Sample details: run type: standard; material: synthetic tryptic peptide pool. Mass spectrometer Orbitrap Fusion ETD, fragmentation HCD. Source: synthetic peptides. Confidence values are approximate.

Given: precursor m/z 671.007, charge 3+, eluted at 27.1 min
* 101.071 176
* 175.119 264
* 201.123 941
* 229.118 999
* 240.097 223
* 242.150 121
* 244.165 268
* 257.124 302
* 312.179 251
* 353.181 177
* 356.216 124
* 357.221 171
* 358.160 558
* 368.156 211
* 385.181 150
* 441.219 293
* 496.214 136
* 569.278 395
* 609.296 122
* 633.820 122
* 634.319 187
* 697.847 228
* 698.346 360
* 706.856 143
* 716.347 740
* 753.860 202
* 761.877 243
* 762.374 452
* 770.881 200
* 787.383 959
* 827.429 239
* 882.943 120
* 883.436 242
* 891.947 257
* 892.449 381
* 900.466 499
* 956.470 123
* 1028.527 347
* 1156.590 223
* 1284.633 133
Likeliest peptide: VEELQQQQQLAFQEHR
Chance of being right: 99%
Formula: C86H135N27O29; Precursor neutral mass: 2009.999 Da; Residues whose order the peaks leave open: none
Explained peaks: 101.071 = imm. Q | 175.119 = y1 | 201.123 = a2 | 229.118 = b2 | 242.150 = int(LQ) | 257.124 = int(QQ) | 312.179 = y2 | 358.160 = b3 | 385.181 = int(QQQ) | 441.219 = y3 | 569.278 = y4 | 633.820 = y10-18^2 | 634.319 = y10-17^2 | 697.847 = y11-18^2 | 698.346 = y11-18^2+i | 706.856 = y11^2 | 716.347 = y5 | 761.877 = y12-18^2 | 762.374 = y12-17^2 | 770.881 = y12^2 | 787.383 = y6 | 827.429 = y13^2 | 882.943 = y14-18^2 | 883.436 = y7-17 | 891.947 = y14^2 | 892.449 = y14^2+i | 900.466 = y7 | 956.470 = y15^2 | 1028.527 = y8 | 1156.590 = y9 | 1284.633 = y10